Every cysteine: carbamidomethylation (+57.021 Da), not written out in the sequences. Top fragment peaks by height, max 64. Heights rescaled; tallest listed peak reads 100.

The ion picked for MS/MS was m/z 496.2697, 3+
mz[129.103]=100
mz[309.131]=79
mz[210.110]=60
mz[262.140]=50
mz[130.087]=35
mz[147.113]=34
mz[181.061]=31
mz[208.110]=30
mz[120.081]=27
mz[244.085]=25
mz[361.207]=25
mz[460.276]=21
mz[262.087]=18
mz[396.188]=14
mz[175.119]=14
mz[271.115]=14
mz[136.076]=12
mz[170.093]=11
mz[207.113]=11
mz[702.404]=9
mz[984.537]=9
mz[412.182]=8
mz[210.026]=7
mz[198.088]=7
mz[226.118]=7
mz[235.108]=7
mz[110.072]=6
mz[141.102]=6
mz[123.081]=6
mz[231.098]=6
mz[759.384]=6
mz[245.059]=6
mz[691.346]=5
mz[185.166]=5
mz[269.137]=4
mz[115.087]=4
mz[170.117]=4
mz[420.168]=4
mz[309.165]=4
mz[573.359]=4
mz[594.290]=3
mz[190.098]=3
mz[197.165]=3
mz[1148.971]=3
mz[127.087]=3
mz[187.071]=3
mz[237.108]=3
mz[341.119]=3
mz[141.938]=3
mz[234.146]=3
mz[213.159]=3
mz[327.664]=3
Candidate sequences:
* NM[+15.9949]IKPGQELVVDK | confident
Monoisotopic mass: 1485.7861 Da | Precursor error: +0.8 ppm | Cleavages seen: 8 of 12 | Protein match: Immunoglobulin G-binding protein A (spa, P38507) | Location: 447-459 | Protein's organism: Staphylococcus aureus | Measured neutral mass: 1485.787 Da | Residues the ladder does not order: N1-M2, I3-K4, P5-Q7
Fragment annotation: y1 at 147.11, y2 at 262.14, y3 at 361.21, y4 at 460.28, y5 at 573.36, y6 at 702.40, y9 at 984.54, b2 at 262.09, y1-H2O at 129.10, y1-NH3 at 130.09, b2-CH4SO at 198.09, b2-NH3 at 245.06, internal PGQE at 412.18

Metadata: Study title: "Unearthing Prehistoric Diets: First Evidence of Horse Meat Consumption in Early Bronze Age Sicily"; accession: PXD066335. Species sampled: Homo sapiens. Recorded for this sample: material: pottery residue (ceramic sherd powder); setting: archaeological site, Early Bronze Age ritual enclosure; time: Early Bronze Age (third millennium BCE); extract: sequential acidic and alkaline SDS extraction, pooled. The protease used was trypsin. Data were collected on Q Exactive Plus. Fragment peaks have been charge-reduced to 1+ wherever their charge could be determined.